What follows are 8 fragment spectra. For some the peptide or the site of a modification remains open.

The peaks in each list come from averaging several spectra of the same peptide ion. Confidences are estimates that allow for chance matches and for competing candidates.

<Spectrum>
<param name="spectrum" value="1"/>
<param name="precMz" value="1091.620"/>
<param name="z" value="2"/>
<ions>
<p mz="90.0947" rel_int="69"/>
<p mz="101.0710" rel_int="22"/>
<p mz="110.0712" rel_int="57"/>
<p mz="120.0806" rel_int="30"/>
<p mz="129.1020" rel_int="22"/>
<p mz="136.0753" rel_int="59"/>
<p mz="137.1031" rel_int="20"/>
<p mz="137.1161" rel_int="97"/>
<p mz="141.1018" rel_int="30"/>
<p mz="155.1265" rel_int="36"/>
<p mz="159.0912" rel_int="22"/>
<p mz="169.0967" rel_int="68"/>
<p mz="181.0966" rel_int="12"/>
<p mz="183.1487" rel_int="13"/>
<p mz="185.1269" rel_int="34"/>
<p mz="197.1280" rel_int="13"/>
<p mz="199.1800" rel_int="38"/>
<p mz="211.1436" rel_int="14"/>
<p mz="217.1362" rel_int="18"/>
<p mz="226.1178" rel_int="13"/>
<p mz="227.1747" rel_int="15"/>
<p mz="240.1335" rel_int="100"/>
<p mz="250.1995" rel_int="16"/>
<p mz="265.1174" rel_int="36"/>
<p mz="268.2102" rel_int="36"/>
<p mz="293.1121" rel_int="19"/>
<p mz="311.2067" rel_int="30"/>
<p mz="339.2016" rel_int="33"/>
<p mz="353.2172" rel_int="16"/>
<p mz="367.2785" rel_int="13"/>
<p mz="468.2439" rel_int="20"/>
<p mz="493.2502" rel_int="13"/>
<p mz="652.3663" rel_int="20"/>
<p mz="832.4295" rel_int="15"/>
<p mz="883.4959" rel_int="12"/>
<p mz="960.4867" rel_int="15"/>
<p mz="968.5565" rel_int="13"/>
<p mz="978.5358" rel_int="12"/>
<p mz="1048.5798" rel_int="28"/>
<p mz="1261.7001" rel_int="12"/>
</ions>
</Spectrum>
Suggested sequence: LIPAAVEGGLHQIETASGAVLK[Label:13C(6)15N(2)], probability 90%
Calculated monoisotopic mass: 2181.2249 Da
Labelled peaks: Q immonium (101.0710), H immonium (110.0712), y1-H2O (137.1161), y1 (155.1265), a2 (199.1800), b2 (227.1747), y2-H2O (250.1995), y2 (268.2102), y3 (367.2785), y9 (883.4959), y20^2 (978.5358), y12 (1261.7001)

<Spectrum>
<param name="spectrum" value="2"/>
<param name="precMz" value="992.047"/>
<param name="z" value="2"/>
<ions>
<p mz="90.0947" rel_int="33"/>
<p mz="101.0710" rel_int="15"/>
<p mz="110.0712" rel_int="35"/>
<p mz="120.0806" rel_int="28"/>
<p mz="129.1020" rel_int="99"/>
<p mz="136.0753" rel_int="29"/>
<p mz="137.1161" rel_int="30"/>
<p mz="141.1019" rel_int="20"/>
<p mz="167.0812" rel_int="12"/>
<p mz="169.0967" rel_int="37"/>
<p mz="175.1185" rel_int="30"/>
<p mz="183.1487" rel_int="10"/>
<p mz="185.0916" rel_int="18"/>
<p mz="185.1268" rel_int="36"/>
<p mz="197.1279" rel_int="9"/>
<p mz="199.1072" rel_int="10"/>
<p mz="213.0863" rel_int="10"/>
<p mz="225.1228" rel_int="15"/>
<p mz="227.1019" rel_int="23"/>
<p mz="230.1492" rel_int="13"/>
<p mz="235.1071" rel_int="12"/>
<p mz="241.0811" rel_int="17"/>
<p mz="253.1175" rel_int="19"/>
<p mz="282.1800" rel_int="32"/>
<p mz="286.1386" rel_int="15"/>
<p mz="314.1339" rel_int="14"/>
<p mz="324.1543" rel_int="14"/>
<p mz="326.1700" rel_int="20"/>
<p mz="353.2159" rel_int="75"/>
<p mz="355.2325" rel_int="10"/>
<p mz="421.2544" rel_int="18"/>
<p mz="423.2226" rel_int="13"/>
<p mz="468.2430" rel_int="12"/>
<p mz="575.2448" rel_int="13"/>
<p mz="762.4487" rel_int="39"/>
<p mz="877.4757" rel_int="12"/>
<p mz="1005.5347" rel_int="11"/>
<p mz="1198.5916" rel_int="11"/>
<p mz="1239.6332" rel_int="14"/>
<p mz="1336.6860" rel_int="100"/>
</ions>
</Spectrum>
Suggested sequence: K[Label:13C(6)15N(2)]IPPEVLTSLNSIDDPAR[Label:13C(6)15N(4)], probability 60%
Labelled peaks: y1 (185.1268), y3 (353.2159), y4 (468.2430), y11 (1198.5916)

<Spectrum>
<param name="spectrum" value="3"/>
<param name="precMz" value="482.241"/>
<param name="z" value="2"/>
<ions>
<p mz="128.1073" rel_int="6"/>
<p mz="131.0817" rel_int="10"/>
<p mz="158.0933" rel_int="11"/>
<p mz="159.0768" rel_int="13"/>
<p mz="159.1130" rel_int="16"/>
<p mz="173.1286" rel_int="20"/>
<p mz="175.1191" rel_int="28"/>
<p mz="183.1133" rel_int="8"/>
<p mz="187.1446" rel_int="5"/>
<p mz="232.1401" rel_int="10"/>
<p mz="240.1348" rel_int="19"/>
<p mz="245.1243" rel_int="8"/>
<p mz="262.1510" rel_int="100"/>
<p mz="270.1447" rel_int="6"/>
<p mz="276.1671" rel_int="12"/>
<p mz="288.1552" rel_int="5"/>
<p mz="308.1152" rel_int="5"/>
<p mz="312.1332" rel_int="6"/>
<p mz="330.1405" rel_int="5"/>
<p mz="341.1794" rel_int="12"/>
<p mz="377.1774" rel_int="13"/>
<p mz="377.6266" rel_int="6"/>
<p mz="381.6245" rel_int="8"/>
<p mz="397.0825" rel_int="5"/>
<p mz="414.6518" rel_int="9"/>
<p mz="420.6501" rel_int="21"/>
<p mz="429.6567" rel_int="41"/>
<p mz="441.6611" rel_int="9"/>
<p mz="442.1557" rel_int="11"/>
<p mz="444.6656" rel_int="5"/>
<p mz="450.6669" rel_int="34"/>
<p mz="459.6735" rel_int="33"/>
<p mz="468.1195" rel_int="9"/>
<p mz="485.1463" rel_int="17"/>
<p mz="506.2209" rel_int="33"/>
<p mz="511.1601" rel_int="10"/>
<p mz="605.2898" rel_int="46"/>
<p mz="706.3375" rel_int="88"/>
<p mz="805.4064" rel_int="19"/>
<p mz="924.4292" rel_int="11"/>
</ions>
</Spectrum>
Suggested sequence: ASVTVEDSR, probability 99%
Calculated monoisotopic mass: 962.4669 Da
Labelled peaks: a2 (131.0817), y1-NH3 (158.0933), b2 (159.0768), y1 (175.1191), b3-H2O (240.1348), y2-NH3 (245.1243), y2 (262.1510), internal SVT-H2O (270.1447), internal SVT (288.1552), b4-H2O (341.1794), y3 (377.1774), y4 (506.2209), y5 (605.2898), y6 (706.3375), y7 (805.4064)

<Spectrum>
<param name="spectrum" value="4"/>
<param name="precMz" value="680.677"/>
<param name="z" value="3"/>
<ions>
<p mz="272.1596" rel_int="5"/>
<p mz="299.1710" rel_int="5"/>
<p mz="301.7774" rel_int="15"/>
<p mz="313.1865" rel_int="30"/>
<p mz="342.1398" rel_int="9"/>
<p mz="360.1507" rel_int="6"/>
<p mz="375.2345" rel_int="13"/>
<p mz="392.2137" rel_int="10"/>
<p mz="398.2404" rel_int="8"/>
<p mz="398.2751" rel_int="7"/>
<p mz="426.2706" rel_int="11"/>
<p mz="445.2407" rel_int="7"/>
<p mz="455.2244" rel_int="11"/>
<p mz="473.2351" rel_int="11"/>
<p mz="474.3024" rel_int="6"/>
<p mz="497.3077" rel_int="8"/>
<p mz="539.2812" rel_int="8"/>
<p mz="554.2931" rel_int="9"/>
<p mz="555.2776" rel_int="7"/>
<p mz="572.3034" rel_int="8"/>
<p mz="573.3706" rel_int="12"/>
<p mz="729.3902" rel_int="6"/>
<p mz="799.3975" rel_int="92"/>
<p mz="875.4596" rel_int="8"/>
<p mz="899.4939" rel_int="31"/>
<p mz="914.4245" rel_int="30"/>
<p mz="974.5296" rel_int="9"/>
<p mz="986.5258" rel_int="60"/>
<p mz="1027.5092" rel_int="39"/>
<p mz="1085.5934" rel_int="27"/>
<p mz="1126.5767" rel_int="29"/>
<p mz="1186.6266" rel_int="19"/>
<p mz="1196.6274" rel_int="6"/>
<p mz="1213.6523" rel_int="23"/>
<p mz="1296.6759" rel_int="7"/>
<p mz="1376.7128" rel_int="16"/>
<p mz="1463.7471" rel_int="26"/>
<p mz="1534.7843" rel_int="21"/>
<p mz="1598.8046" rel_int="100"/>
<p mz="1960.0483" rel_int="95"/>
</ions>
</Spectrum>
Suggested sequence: VVNIAS[Phospho]YQVSPNDVVSIR, probability 80%; else VVNIASY[Phospho]QVSPNDVVSIR, probability 15%
Labelled peaks for the leading candidate: internal NIA (299.1710), b3 (313.1865), y3 (375.2345), internal VNIA (398.2404), a4 (398.2751), b4 (426.2706), y4 (474.3024), b5 (497.3077), y5 (573.3706), b7-H3PO4 (729.3902), y8 (899.4939), y9 (986.5258), y10 (1085.5934), y11-NH3 (1196.6274), y11 (1213.6523), y12 (1376.7128)

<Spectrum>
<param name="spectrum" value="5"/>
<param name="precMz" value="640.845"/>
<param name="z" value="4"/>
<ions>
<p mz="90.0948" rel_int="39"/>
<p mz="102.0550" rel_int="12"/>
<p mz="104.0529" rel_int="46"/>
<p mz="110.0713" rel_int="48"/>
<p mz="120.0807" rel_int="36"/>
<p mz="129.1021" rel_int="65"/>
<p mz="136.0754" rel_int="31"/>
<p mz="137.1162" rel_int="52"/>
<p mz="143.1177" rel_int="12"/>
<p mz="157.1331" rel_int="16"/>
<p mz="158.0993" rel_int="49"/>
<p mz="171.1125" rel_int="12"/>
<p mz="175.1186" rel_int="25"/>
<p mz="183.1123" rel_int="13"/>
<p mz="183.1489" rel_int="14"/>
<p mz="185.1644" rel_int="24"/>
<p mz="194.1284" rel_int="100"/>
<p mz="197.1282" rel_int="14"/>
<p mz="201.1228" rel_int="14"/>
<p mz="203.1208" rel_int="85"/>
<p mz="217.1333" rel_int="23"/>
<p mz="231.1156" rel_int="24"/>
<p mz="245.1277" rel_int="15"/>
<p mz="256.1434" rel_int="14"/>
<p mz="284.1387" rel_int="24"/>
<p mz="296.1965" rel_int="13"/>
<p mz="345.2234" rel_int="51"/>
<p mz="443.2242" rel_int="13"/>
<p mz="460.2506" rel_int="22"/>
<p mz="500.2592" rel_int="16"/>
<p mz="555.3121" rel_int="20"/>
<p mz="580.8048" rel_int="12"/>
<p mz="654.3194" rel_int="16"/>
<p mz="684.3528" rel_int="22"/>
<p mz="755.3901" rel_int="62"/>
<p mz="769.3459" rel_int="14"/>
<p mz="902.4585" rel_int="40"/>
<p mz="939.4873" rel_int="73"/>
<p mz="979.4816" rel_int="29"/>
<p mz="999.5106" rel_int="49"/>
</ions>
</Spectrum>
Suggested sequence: MGVR[Label:13C(6)15N(4)]NSAHTLAKLATPFAEGEALR[Label:13C(6)15N(4)], probability 60%
Labelled peaks: E immonium (102.0550), M immonium (104.0529), H immonium (110.0713), F immonium (120.0807), y8-NH3^2 (443.2242), y9^2 (500.2592), y5 (555.3121), y6 (684.3528), y7 (755.3901), y8 (902.4585), y9 (999.5106)

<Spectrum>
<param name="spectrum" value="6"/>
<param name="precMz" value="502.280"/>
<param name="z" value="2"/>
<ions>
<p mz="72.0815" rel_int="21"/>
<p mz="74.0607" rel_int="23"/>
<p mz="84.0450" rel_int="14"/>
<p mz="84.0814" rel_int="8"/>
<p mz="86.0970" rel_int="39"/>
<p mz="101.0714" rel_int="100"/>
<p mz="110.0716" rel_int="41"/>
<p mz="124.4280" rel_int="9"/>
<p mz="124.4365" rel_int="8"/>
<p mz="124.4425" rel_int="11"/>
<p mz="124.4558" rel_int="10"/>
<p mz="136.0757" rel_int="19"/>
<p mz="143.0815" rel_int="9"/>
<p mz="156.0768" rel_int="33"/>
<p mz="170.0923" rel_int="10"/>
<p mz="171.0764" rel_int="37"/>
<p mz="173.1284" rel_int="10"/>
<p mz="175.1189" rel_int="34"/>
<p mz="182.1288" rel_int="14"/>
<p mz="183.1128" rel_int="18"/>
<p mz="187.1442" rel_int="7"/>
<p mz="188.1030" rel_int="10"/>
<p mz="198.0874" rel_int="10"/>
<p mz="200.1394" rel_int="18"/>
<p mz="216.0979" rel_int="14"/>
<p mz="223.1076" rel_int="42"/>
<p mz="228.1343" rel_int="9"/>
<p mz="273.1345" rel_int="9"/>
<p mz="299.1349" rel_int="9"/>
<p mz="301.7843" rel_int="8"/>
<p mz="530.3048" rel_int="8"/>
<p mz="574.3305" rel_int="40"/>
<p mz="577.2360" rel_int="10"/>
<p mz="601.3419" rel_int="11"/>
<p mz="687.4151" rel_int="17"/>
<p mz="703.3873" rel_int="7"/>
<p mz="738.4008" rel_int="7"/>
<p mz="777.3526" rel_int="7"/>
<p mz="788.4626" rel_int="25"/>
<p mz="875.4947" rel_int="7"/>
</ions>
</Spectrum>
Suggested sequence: [Carbamidomethyl]-ASTISNVVR, probability 99%
Calculated monoisotopic mass: 1002.5458 Da
Labelled peaks: V immonium (72.0815), T immonium (74.0607), L/I immonium (86.0970), a1 (101.0714), y1 (175.1189), a2 (188.1030), b2-H2O (198.0874), b2 (216.0979), b3-H2O (299.1349), y5 (574.3305), y6 (687.4151), y7 (788.4626), y8 (875.4947)

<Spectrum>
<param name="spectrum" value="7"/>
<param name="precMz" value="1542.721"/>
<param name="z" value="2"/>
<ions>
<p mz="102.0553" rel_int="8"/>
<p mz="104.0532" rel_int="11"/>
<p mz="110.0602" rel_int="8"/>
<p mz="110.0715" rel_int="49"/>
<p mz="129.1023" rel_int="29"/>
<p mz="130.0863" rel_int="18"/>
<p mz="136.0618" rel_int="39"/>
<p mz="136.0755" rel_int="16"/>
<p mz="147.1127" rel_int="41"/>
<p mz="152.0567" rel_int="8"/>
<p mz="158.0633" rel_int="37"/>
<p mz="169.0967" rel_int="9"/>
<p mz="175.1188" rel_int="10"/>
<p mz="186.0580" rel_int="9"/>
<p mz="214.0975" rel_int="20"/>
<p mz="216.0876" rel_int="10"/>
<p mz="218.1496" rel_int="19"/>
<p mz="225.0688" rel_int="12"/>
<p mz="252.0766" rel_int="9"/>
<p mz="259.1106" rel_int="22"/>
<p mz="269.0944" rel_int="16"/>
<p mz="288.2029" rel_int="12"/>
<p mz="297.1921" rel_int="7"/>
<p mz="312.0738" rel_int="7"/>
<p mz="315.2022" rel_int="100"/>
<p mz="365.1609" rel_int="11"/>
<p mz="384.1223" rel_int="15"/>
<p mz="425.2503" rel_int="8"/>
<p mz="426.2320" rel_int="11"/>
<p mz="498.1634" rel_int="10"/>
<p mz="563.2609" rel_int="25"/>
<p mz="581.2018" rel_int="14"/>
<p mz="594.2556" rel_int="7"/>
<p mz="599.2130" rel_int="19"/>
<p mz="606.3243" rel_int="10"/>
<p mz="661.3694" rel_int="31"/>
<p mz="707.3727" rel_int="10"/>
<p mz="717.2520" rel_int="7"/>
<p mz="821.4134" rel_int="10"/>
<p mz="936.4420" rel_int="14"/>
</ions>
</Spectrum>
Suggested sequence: MTCYTASTLPLRRQLTMT[Phospho]DNTYQPAK, probability 45%; else MTCYTASTLPLRRQLT[Phospho]MTDNTYQPAK, probability 10%; else MT[Phospho]CYTASTLPLRRQLTMTDNTYQPAK, probability 10%; else MTCYT[Phospho]ASTLPLRRQLTMTDNTYQPAK, probability 10%
Labelled peaks for the leading candidate: M immonium (104.0532), y1-H2O (129.1023), y1-NH3 (130.0863), Y immonium (136.0755), y1 (147.1127), y2 (218.1496), y3-H2O (297.1921), y3 (315.2022), y4-H2O (425.2503), y4-NH3 (426.2320), y5 (606.3243), y6 (707.3727), y7 (821.4134), y8 (936.4420)

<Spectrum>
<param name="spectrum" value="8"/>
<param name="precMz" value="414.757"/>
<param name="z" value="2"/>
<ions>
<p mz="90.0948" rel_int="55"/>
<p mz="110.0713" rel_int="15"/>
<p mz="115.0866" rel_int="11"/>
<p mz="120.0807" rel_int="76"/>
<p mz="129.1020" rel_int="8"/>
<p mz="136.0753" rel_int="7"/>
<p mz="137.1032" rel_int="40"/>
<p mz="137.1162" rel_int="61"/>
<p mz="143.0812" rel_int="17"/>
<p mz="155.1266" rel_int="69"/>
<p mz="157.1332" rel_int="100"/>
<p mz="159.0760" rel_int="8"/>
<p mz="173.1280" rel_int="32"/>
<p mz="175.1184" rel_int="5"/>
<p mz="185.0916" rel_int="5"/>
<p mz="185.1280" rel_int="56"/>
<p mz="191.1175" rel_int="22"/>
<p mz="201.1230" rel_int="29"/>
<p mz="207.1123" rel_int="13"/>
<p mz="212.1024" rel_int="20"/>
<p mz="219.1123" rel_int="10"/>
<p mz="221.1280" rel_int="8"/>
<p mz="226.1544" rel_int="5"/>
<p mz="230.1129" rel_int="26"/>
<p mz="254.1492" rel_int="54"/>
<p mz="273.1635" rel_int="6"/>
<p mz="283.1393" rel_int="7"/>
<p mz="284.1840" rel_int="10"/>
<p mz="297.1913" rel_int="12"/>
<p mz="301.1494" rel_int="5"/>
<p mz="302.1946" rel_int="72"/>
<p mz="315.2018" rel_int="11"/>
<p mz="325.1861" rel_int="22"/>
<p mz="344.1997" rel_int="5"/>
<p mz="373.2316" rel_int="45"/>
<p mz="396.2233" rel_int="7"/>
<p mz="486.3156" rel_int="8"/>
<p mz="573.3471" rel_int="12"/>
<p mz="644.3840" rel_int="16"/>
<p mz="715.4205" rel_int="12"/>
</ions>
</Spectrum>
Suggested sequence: LAASIAFK[Label:13C(6)15N(2)], probability 99%
Calculated monoisotopic mass: 827.4996 Da
Labelled peaks: internal AA-CO (115.0866), F immonium (120.0807), y1-H2O (137.1162), internal AA (143.0812), y1 (155.1266), a2 (157.1332), internal AS (159.0760), internal SI-CO (173.1280), b2 (185.1280), internal AF-CO (191.1175), internal SI (201.1230), internal AAS-H2O (212.1024), internal AF (219.1123), internal AAS (230.1129), y2-H2O (284.1840), y2 (302.1946), b4-H2O (325.1861), y3 (373.2316), y4 (486.3156), y5 (573.3471), y6 (644.3840), y7 (715.4205)

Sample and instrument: Species of origin: Escherichia coli. Spectra were acquired by HCD fragmentation.